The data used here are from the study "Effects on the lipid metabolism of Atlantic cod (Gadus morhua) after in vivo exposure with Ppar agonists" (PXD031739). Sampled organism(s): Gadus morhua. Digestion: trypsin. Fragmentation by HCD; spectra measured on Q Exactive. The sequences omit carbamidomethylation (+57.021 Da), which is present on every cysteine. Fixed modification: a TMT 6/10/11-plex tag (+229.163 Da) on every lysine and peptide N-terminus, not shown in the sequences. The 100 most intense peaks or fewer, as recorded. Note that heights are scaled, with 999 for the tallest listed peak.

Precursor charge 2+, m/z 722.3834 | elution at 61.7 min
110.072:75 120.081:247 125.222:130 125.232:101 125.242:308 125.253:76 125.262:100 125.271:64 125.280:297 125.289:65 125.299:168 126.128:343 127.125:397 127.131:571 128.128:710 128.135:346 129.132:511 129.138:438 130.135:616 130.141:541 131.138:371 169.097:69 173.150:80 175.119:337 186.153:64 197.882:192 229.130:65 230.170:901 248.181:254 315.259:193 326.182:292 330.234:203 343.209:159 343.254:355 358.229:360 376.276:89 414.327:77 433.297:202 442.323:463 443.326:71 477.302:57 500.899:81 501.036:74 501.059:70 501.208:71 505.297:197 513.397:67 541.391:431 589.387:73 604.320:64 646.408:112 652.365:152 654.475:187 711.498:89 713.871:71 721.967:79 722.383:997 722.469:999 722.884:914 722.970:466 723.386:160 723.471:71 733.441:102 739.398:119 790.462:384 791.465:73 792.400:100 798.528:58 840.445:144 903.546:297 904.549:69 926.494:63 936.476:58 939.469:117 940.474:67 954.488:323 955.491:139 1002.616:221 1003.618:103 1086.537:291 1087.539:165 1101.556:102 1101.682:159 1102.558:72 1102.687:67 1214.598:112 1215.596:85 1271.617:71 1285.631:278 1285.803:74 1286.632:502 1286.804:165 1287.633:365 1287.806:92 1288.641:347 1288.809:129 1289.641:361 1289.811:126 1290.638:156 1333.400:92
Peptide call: QFFSTNFPAR (prob. 99%)
Modifications: only the fixed ones | Chemical formula: C65[13C]4H99N16[15N]O17 | Monoisotopic mass: 1442.7509 Da | Explained intensity: 52% | Protein: 2-iminobutanoate/2-iminopropanoate deaminase (RIDA, A0A8C5F3I9) | Observed mass: 1442.752 Da | Stretches of unproven order: P8-A9
Peak annotations:
ion	m/z
imm. F	120.081
reporter	126.128
reporter	127.125
reporter	127.131
reporter	128.128
reporter	128.135
reporter	129.132
reporter	129.138
reporter	130.135
reporter	130.141
reporter	131.138
y1	175.119
y2-NH3	229.130
tag ion	230.170
y3-NH3	326.182
a1	330.234
y3	343.209
b1	358.229
a2	477.302
b2	505.297
y5	604.320
b3	652.365
parent-NH3 2+	713.871
parent 2+	722.383
parent 2+ M+1	722.884
parent 2+ M+2	723.386
b4	739.398
y7	792.400
b5	840.445
a6	926.494
b6-H2O	936.476
y8	939.469
y8 M+1	940.474
b6	954.488
b6 M+1	955.491
y9	1086.537
y9 M+1	1087.539
b7	1101.556
b7 M+1	1102.558
Probable second peptide in the scan: LVVLGSGGVGK (2+), giving y1 376.276, y2 433.297, b2 442.323, b3 541.391, y4 589.387, y5 646.408, b4 654.475, b5 711.498, y6 733.441, y7 790.462, b6 798.528, y8 903.546, y9 1002.616, y10 1101.682